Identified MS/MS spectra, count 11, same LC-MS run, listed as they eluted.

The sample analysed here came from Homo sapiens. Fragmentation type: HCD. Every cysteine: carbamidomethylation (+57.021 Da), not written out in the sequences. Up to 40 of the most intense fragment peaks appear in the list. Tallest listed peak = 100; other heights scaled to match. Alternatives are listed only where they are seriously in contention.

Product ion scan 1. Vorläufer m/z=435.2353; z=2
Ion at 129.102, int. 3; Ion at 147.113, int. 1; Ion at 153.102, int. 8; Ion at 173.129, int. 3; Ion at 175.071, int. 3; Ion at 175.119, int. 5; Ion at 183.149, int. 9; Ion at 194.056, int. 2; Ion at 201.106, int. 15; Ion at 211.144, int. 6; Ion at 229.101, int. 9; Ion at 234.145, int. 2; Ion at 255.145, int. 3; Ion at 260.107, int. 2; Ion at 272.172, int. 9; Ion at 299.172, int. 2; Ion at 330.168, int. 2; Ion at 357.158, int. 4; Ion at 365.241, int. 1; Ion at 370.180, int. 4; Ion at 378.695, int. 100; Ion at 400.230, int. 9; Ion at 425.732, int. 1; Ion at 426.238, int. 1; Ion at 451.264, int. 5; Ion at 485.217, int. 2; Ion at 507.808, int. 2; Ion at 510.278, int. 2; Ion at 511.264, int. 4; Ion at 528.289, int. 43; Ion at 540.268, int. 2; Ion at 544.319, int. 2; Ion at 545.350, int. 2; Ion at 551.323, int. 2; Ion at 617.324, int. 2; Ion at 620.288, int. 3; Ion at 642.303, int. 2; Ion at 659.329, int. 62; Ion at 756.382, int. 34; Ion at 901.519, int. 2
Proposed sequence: LPMQQPR (prob. 0.99)
Modified residues: none
Formula: C37H64N12O10S
Precursor mass error: -3.3 ppm
Source protein: CMP-N-acetylneuraminate-beta-galactosamide-alpha-2,3-sialyltransferase 4 (ST3GAL4, Q11206)
Protein's organism: Homo sapiens
Order taken from the database: none
Interpreted peaks: 175.119 = y1+, 183.149 = a2+, 201.106 = PM-CO internal, 211.144 = b2+, 229.101 = PM internal, 255.145 = y2-NH3+, 260.107 = MQ internal, 272.172 = y2+, 330.168 = y5++, 357.158 = PMQ internal, 370.180 = y6-NH3++, 378.695 = y6++, 400.230 = y3+, 485.217 = PMQQ internal, 510.278 = y4-H2O+, 511.264 = y4-NH3+, 528.289 = y4+, 642.303 = y5-NH3+, 659.329 = y5+, 756.382 = y6+

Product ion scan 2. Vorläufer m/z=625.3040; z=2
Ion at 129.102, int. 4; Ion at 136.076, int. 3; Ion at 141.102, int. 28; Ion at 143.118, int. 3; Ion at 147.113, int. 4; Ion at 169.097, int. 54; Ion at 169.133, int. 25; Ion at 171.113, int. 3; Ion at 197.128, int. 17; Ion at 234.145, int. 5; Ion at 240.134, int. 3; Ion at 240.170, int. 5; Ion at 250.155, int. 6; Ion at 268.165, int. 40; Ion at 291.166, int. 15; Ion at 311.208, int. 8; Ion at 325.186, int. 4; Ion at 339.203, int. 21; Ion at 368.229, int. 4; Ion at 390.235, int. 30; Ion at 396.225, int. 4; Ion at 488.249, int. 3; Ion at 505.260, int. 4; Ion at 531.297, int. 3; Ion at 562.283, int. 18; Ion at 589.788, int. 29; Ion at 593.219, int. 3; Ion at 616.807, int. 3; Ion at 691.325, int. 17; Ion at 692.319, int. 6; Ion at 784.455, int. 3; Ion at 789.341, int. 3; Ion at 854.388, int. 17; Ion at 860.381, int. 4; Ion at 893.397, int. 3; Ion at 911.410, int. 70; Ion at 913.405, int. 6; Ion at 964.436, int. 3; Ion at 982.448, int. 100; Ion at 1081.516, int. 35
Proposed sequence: APVAGYEGDVGSK (prob. 0.99)
Modified residues: none
Formula: C54H84N14O20
Precursor mass error: -4.1 ppm
Source protein: CMP-N-acetylneuraminate-beta-galactosamide-alpha-2,3-sialyltransferase 4 (ST3GAL4, Q11206)
Protein's organism: Homo sapiens
Order taken from the database: none
Interpreted peaks: 129.102 = y1-H2O+, 136.076 = Y immonium, 141.102 = a2+, 143.118 = VA-CO internal, 147.113 = y1+, 169.097 = b2+, 169.133 = PV-CO internal, 171.113 = VA internal, 197.128 = PV internal, 234.145 = y2+, 240.170 = a3+, 250.155 = b3-H2O+, 268.165 = b3+, 291.166 = y3+, 311.208 = a4+, 325.186 = PVAG internal, 339.203 = b4+, 368.229 = a5+, 390.235 = y4+, 396.225 = b5+, 488.249 = PVAGY internal, 505.260 = y5+, 562.283 = y6+, 589.788 = y12++, 691.325 = y7+, 854.388 = y8+, 860.381 = b9+, 893.397 = y9-H2O+, 911.410 = y9+, 964.436 = y10-H2O+, 982.448 = y10+, 1081.516 = y11+

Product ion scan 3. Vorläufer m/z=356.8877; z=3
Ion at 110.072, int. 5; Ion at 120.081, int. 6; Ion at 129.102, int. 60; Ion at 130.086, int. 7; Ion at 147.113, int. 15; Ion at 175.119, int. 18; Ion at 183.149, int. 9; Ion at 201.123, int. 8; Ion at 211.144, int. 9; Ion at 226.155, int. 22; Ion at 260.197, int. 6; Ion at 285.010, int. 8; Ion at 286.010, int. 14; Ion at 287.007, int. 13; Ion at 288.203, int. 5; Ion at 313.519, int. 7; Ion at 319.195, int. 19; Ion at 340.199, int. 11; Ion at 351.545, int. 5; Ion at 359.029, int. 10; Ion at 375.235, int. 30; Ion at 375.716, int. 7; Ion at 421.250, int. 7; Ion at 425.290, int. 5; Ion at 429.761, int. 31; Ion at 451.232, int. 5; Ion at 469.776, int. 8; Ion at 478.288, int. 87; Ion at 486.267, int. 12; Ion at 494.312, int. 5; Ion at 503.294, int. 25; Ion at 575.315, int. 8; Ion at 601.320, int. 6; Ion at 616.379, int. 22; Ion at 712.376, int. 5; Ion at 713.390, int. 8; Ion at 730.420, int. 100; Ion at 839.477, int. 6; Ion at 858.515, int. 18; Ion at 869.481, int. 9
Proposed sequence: IPKNIQSLR (prob. 0.99)
Modified residues: none
Formula: C47H85N15O13
Precursor mass error: -3.6 ppm
Source protein: CMP-N-acetylneuraminate-beta-galactosamide-alpha-2,3-sialyltransferase 4 (ST3GAL4, Q11206)
Protein's organism: Homo sapiens
Order taken from the database: none
Interpreted peaks: 175.119 = y1+, 183.149 = a2+, 201.123 = SL internal, 211.144 = b2+, 226.155 = PK internal, 288.203 = y2+, 319.195 = y8+++, 340.199 = PKN internal, 375.235 = y3+, 421.250 = y7-NH3++, 429.761 = y7++, 469.776 = y8-NH3++, 478.288 = y8++, 486.267 = y4-NH3+, 503.294 = y4+, 616.379 = y5+, 713.390 = y6-NH3+, 730.420 = y6+, 858.515 = y7+

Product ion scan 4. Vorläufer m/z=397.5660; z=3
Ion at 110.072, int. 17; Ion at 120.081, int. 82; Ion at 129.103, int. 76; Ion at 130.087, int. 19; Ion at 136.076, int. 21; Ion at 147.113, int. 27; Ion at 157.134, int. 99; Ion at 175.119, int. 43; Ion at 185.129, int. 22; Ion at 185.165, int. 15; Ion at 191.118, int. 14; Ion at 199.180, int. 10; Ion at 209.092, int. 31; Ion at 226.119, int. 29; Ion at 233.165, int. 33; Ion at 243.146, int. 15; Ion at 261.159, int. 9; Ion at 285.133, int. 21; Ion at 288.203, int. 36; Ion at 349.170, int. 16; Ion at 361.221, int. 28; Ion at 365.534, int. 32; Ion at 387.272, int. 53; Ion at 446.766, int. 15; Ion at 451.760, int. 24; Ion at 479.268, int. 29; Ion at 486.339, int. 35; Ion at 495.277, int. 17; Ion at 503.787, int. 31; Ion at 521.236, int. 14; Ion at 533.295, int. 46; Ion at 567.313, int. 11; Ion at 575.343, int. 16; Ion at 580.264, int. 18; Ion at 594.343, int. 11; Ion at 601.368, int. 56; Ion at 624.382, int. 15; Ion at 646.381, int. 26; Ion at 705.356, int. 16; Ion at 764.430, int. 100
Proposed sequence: AINKYDVVIR (prob. 0.99)
Modified residues: none
Formula: C54H91N15O15
Precursor mass error: -4.8 ppm
Source protein: CMP-N-acetylneuraminate-beta-galactosamide-alpha-2,3-sialyltransferase 4 (ST3GAL4, Q11206)
Protein's organism: Homo sapiens
Order taken from the database: A1-I2
Interpreted peaks: 136.076 = Y immonium, 157.134 = a2+, 175.119 = y1+, 185.129 = b2+, 243.146 = NK internal, 288.203 = y2+, 387.272 = y3+, 446.766 = y7++, 486.339 = y4+, 495.277 = y8-NH3++, 503.787 = y8++, 521.236 = NKYD internal, 601.368 = y5+, 705.356 = b6+, 764.430 = y6+

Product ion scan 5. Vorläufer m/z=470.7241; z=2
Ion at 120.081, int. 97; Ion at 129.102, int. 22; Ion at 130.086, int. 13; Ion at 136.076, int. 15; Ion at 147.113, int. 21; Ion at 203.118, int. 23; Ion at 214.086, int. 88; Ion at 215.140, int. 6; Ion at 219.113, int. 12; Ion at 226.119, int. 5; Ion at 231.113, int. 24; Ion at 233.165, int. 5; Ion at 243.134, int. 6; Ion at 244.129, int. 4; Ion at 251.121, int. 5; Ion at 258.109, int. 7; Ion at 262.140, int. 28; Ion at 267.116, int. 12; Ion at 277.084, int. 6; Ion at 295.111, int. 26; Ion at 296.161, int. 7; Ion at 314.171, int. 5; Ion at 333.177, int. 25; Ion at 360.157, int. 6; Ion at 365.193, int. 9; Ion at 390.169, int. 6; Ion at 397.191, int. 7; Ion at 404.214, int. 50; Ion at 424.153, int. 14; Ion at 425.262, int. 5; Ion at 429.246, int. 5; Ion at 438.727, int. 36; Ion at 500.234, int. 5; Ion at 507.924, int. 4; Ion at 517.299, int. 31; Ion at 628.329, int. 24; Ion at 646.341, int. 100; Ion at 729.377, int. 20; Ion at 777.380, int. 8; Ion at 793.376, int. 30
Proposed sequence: FM[+15.9949]EIAADK (prob. 0.99)
Modified residues: oxidation on M2
Formula: C41H65N9O14S
Precursor mass error: -3.7 ppm
Source protein: CMP-N-acetylneuraminate-beta-galactosamide-alpha-2,3-sialyltransferase 4 (ST3GAL4, Q11206)
Protein's organism: Homo sapiens
Order taken from the database: none
Interpreted peaks: 120.081 = F immonium, 129.102 = y1-H2O+, 130.086 = y1-NH3+, 147.113 = y1+, 215.140 = EI-CO internal, 231.113 = b2-CH4SO+, 243.134 = EI internal, 244.129 = y2-H2O+, 258.109 = AAD internal, 262.140 = y2+, 267.116 = a2+, 277.084 = M[+15.9949]E internal, 295.111 = b2+, 296.161 = EIA-H2O internal, 314.171 = EIA internal, 333.177 = y3+, 360.157 = b3-CH4SO+, 365.193 = y7-CH4SO++, 390.169 = M[+15.9949]EI internal, 397.191 = y7++, 404.214 = y4+, 424.153 = b3+, 438.727 = parent-CH4SO++, 517.299 = y5+, 628.329 = y6-H2O+, 646.341 = y6+, 729.377 = y7-CH4SO+, 793.376 = y7+

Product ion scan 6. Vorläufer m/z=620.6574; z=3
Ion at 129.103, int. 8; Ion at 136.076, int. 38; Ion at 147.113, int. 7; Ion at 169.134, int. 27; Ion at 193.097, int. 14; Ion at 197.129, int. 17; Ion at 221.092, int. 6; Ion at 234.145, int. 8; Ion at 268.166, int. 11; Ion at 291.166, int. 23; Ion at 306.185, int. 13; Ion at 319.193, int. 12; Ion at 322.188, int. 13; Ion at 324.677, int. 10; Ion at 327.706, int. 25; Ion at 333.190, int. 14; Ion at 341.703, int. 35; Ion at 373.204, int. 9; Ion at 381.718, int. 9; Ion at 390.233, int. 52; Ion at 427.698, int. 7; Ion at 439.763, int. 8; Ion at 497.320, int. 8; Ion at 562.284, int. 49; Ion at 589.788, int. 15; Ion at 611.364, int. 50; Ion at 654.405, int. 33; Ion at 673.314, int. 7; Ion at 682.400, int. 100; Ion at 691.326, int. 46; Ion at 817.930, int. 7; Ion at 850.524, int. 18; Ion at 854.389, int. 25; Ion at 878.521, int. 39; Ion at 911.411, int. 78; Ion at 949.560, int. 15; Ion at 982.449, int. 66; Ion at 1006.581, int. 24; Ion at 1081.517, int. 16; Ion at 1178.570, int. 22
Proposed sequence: IRLNNAPVAGYEGDVGSK (prob. 0.99)
Modified residues: none
Formula: C80H130N24O27
Precursor mass error: -1.8 ppm
Source protein: CMP-N-acetylneuraminate-beta-galactosamide-alpha-2,3-sialyltransferase 4 (ST3GAL4, Q11206)
Protein's organism: Homo sapiens
Order taken from the database: I1-N4, G13-D14
Interpreted peaks: 129.103 = y1-H2O+, 136.076 = Y immonium, 147.113 = y1+, 169.134 = PV-CO internal, 193.097 = GY-CO internal, 197.129 = PV internal, 221.092 = GY internal, 234.145 = y2+, 268.166 = APV internal, 291.166 = y3+, 306.185 = b5++, 333.190 = b6-NH3++, 341.703 = b6++, 373.204 = y4-NH3+, 381.718 = b7-NH3++, 390.233 = y4+, 427.698 = y8++, 439.763 = b8++, 497.320 = b4+, 562.284 = y6+, 589.788 = y12++, 611.364 = b5+, 654.405 = a6+, 673.314 = y7-H2O+, 682.400 = b6+, 691.326 = y7+, 850.524 = a8+, 854.389 = y8+, 878.521 = b8+, 911.411 = y9+, 949.560 = b9+, 982.449 = y10+, 1006.581 = b10+, 1081.517 = y11+, 1178.570 = y12+

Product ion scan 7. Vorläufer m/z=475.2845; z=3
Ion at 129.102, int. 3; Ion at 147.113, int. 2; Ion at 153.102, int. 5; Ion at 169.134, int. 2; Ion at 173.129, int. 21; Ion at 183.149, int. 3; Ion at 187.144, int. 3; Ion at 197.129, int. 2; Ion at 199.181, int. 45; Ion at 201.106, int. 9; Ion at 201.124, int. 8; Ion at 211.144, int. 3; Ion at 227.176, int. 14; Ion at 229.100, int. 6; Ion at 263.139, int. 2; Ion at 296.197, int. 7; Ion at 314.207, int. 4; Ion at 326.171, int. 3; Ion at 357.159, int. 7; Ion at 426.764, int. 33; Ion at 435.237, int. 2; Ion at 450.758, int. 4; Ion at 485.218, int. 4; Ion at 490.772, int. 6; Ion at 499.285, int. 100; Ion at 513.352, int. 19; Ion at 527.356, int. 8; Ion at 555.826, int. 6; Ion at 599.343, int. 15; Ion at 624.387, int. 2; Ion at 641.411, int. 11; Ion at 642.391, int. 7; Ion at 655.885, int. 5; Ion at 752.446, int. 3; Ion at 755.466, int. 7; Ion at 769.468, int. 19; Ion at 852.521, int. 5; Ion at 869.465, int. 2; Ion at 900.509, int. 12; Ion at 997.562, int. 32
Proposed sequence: LLSLPMQQPRKI (prob. 0.99)
Modified residues: none
Formula: C64H114N18O16S
Precursor mass error: -4.5 ppm
Source protein: CMP-N-acetylneuraminate-beta-galactosamide-alpha-2,3-sialyltransferase 4 (ST3GAL4, Q11206)
Protein's organism: Homo sapiens
Order taken from the database: P9-I12
Interpreted peaks: 173.129 = LS-CO internal, 183.149 = LP-CO internal, 199.181 = a2+, 201.106 = PM-CO internal, 201.124 = LS internal, 211.144 = LP internal, 227.176 = b2+, 229.100 = PM internal, 296.197 = b3-H2O+, 314.207 = b3+, 357.159 = PMQ internal, 450.758 = y7++, 485.218 = PMQQ internal, 490.772 = y8-NH3++, 499.285 = y8++, 513.352 = y4+, 555.826 = y9++, 599.343 = y10++, 624.387 = y5-NH3+, 641.411 = y5+, 655.885 = y11++, 752.446 = y6-NH3+, 769.468 = y6+, 900.509 = y7+, 997.562 = y8+

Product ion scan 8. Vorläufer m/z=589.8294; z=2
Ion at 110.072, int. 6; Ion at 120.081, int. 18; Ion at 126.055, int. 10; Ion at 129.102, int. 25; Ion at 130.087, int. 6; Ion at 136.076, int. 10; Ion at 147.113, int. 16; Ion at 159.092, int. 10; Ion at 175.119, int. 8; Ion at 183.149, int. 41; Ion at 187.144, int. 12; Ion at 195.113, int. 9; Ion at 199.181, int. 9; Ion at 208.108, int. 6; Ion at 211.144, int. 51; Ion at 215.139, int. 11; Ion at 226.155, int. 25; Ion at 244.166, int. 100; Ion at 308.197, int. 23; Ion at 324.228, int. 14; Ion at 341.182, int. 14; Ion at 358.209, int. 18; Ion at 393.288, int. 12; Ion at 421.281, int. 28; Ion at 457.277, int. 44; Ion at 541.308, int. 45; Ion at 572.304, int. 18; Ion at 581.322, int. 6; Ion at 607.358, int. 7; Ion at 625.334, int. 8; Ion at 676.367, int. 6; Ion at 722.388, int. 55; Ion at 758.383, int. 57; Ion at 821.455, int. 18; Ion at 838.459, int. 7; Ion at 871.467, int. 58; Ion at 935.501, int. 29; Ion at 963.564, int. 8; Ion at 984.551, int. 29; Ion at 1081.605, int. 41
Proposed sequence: PPLIWDVNPK (prob. 0.99)
Modified residues: none
Formula: C57H87N13O14
Precursor mass error: -4.5 ppm
Source protein: CMP-N-acetylneuraminate-beta-galactosamide-alpha-2,3-sialyltransferase 4 (ST3GAL4, Q11206)
Protein's organism: Homo sapiens
Order taken from the database: none
Interpreted peaks: 129.102 = y1-H2O+, 130.087 = y1-NH3+, 147.113 = y1+, 159.092 = W immonium, 183.149 = PL-CO internal, 195.113 = b2+, 211.144 = PL internal, 226.155 = y2-H2O+, 244.166 = y2+, 308.197 = b3+, 324.228 = PLI internal, 341.182 = y3-NH3+, 358.209 = y3+, 393.288 = a4+, 421.281 = b4+, 457.277 = y4+, 541.308 = y9++, 572.304 = y5+, 581.322 = parent-NH3++, 607.358 = b5+, 625.334 = PLIWD internal, 722.388 = b6+, 758.383 = y6+, 821.455 = b7+, 871.467 = y7+, 935.501 = b8+, 984.551 = y8+, 1081.605 = y9+

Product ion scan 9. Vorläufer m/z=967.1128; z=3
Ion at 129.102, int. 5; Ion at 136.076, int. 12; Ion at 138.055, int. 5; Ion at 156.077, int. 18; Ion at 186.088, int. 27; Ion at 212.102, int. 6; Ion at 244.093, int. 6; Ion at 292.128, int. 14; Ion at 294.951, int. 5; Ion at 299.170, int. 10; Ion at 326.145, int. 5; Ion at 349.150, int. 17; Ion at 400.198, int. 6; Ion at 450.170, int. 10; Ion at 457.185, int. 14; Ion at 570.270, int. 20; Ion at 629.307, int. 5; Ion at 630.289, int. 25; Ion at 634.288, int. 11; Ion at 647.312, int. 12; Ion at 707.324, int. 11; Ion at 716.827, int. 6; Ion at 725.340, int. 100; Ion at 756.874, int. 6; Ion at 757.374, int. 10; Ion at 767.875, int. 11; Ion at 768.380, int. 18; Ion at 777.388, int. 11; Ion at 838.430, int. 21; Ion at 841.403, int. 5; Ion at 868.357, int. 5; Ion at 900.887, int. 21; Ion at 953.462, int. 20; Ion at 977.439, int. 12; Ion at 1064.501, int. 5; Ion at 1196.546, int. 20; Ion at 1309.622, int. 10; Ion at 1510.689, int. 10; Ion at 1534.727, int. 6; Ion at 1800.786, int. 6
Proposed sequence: GQYQGLSQDPNSLSNLDQDLPNNMIH via the M+1 peak (prob. 0.90)
Modified residues: none
Formula: C121H188N36O45S
Source protein: UDP-glucose:glycoprotein glucosyltransferase 1 (UGGT1, Q9NYU2)
Protein's organism: Homo sapiens
Order taken from the database: G1-Q2, Q4-L6, S7-D9, P10-L13, S14-N15, D17-Q18, P21-N23, M24-I25
Interpreted peaks: 136.076 = Y immonium, 156.077 = y1+, 186.088 = b2+, 212.102 = PN internal, 244.093 = QD internal, 292.128 = QY internal, 299.170 = QGL internal, 326.145 = PNN internal, 349.150 = b3+, 400.198 = y3+, 457.185 = PNNM internal, 570.270 = PNNMI internal, 629.307 = b6-H2O+, 630.289 = b6-NH3+, 647.312 = b6+, 725.340 = y6+, 838.430 = y7+, 953.462 = y8+, 977.439 = b9+, 1064.501 = y9-NH3+, 1196.546 = y10+, 1309.622 = y11+, 1510.689 = y13+, 1800.786 = b17-NH3+

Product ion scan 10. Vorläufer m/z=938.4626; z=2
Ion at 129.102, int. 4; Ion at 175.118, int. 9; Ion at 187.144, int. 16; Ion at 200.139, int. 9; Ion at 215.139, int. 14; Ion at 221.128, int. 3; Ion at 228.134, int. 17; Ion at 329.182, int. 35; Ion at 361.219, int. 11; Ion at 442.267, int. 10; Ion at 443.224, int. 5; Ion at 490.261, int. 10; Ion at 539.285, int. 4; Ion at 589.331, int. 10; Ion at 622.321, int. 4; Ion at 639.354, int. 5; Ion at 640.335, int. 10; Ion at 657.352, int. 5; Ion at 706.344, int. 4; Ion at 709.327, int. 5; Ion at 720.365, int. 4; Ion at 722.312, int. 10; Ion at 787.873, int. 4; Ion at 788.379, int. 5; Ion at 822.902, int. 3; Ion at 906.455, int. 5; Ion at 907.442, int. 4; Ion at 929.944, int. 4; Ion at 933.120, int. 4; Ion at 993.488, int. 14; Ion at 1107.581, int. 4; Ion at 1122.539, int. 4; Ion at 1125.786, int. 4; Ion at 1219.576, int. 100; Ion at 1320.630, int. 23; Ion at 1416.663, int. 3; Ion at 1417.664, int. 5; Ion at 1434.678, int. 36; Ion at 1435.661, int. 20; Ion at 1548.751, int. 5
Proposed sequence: TLNLNTPESWMVESVR (prob. 0.99)
Modified residues: none
Formula: C81H130N22O27S
Precursor mass error: -4.8 ppm
Source protein: UDP-glucose:glycoprotein glucosyltransferase 1 (UGGT1, Q9NYU2)
Protein's organism: Homo sapiens
Order taken from the database: T1-L2, S14-V15
Interpreted peaks: 175.118 = y1+, 187.144 = a2+, 200.139 = LN-CO internal, 215.139 = b2+, 228.134 = LN internal, 329.182 = b3+, 361.219 = y3+, 442.267 = b4+, 443.224 = NLNT internal, 490.261 = y4+, 539.285 = b5-NH3+, 589.331 = y5+, 639.354 = b6-H2O+, 640.335 = b6-NH3+, 657.352 = b6+, 709.327 = y12-NH3++, 720.365 = y6+, 822.902 = y14-NH3++, 906.455 = y7+, 929.944 = parent-NH3++, 993.488 = y8+, 1122.539 = y9+, 1219.576 = y10+, 1320.630 = y11+, 1416.663 = y12-H2O+, 1417.664 = y12-NH3+, 1434.678 = y12+

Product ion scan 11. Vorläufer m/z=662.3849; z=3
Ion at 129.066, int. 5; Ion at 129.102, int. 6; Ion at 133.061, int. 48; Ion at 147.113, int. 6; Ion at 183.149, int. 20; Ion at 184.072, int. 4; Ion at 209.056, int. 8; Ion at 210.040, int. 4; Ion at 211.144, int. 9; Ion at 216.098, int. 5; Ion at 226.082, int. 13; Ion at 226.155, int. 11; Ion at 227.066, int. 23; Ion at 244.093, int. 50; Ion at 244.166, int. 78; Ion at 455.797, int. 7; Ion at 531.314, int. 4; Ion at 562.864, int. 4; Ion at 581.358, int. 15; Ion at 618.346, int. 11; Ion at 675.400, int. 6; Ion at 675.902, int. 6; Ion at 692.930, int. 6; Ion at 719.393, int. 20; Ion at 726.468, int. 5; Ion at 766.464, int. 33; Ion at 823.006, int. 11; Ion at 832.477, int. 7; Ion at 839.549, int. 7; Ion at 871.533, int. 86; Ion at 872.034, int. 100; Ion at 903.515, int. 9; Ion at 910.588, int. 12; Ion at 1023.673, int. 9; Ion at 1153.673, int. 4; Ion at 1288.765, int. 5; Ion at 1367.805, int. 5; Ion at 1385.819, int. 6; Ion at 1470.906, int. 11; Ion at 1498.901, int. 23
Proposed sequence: [+43.0058]-SEDLLLRVLAITSSSIPK (prob. 0.90)
Modified residues: carbamylation on the N-terminus
Formula: C87H153N23O29
Precursor mass error: +6.2 ppm
Source protein: CMP-N-acetylneuraminate-beta-galactosamide-alpha-2,3-sialyltransferase 4 (ST3GAL4, Q11206)
Protein's organism: Homo sapiens
Order taken from the database: S1-L5, L6-L9, S14-I16
Interpreted peaks: 129.102 = y1-H2O+, 147.113 = y1+, 226.155 = y2-H2O+, 244.166 = y2+, 531.314 = y5+, 618.346 = y6+, 675.400 = b12-H2O++, 675.902 = b12-H2O++ 13C, 692.930 = y13++, 719.393 = y7+, 832.477 = y8+, 903.515 = y9+